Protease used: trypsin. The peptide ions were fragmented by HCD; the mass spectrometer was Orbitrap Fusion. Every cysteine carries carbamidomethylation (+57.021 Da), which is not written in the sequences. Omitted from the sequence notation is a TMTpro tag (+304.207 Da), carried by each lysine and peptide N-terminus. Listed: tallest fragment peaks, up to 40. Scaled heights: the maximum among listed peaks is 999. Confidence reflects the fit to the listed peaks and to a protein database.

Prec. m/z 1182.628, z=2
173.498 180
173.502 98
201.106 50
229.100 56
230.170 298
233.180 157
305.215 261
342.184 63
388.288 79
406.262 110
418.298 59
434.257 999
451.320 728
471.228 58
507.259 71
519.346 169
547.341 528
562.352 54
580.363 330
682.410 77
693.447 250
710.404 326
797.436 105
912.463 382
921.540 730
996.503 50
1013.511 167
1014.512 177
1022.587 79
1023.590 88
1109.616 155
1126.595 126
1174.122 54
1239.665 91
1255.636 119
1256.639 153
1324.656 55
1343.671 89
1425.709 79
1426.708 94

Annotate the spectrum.
451.320 [y1] | 580.363 [y2] | 693.447 [y3] | 921.540 [y5] | 1022.587 [y6] | 1109.616 [y7] | 434.257 [b1] | 547.341 [b2] | 710.404 [b3] | 797.436 [b4] | 912.463 [b5] | 1013.511 [b6] | 1126.595 [b7] | 1255.636 [b8] | 562.352 [y2-H2O] | 1324.656 [b9-H2O] | 1425.709 [b10-H2O] | 406.262 [a1] | 519.346 [a2] | 682.410 [a3] | 1174.122 [precursor-NH3^2+] | 201.106 [internal-PM-CO] | 229.100 [internal-PM] | 342.184 [internal-PML] | 471.228 [internal-PMLE] | 305.215 [intact tag] | 1014.512 [b6 M+1] | 1023.590 [y6 M+1] | 1256.639 [b8 M+1] | 1426.708 [b10-H2O M+1]

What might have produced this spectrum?
EIYSDTLESTPMLEK (almost certain, 99%)